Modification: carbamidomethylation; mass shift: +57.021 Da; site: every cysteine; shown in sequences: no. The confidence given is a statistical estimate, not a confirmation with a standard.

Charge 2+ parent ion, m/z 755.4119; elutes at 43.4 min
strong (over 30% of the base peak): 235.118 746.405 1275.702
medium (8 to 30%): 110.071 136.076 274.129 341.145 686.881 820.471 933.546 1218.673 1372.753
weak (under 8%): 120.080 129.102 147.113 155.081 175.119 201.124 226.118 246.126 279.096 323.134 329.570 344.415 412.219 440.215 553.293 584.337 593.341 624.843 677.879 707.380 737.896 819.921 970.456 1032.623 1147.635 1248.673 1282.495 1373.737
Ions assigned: 175.119 (y1), 593.341 (y5), 707.380 (y6), 820.471 (y7), 933.546 (y8), 1032.623 (y9), 1147.635 (y10), 1218.673 (y11), 1275.702 (y12), 1372.753 (y13), 686.881 (y13 2+), 235.118 (b2), 677.879 (y13-H2O 2+), 274.129 (b3-H2O), 746.405 (prec-H2O 2+), 155.081 (internal PG), 201.124 (internal SL), 226.118 (internal PGA), 341.145 (internal PGAD), 440.215 (internal PGADV), 553.293 (internal PGADVL), 110.071 (Imm-H), 120.080 (Imm-F)
Match: HPGADVLINFASLR (almost certain, 99%)
Mods: none; Explained intensity: 88%; From protein: ATP-citrate synthase (NEZAVI_LOCUS9410, A0A9P0HD35); Protein's organism: Nezara viridula; Observed mass: 1508.809 Da; Order not shown by the fragments: F10-L13

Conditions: Taxonomy: Nezara viridula. The sample: material: salivary glands; sex and stage: mature female; extract: soluble protein extract, trypsin digest. Proteolysis was carried out with trypsin. Instrument of acquisition: Q Exactive Plus.